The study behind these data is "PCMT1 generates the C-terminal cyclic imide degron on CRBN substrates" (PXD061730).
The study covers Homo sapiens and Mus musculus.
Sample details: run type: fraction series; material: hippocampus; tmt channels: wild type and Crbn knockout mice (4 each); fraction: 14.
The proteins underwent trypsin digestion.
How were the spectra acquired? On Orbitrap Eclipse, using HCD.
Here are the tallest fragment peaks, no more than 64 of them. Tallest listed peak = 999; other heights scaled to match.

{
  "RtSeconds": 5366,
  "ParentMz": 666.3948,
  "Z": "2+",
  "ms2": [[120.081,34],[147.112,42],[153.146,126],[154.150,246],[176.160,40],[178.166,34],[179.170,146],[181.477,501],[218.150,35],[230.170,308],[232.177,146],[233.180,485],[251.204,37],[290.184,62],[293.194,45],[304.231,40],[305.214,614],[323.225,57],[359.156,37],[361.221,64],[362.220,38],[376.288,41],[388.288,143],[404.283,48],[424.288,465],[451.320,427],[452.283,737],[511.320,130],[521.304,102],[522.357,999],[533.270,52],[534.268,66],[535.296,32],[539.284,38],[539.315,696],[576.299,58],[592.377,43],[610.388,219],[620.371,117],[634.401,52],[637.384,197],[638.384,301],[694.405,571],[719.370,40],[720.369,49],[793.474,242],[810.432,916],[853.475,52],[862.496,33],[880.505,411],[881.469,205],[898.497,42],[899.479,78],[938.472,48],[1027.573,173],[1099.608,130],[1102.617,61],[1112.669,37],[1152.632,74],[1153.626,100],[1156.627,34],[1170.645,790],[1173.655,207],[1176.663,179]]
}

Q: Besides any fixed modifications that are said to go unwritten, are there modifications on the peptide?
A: Yes, specifically a TMTpro tag on the N-terminus and a TMTpro tag on K7.

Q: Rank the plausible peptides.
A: (+304.21)-FSVGDAK(+304.21) (99%)

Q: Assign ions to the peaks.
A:
mz,ion
451.320,y1
522.357,y2
637.384,y3
694.405,y4
793.474,y5
880.505,y6
452.283,b1
539.315,b2
638.384,b3
810.432,b5
881.469,b6
862.496,y6-H2O
521.304,b2-H2O
620.371,b3-H2O
424.288,a1
511.320,a2
610.388,a3
853.475,a6
359.156,SVGD internal
120.081,Imm-F
305.214,cleaved tag

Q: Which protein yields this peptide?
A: Tenascin (TNC, P24821, Homo sapiens), residues 2090 to 2096; it is shared, with other genes numbering 1.

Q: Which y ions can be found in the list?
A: y1, y2, y3, y4, y5 and y6.

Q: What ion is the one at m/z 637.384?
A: The peak at m/z 637.384 is the ion y3, which here means the last 3 residues (DAK), charge 1+.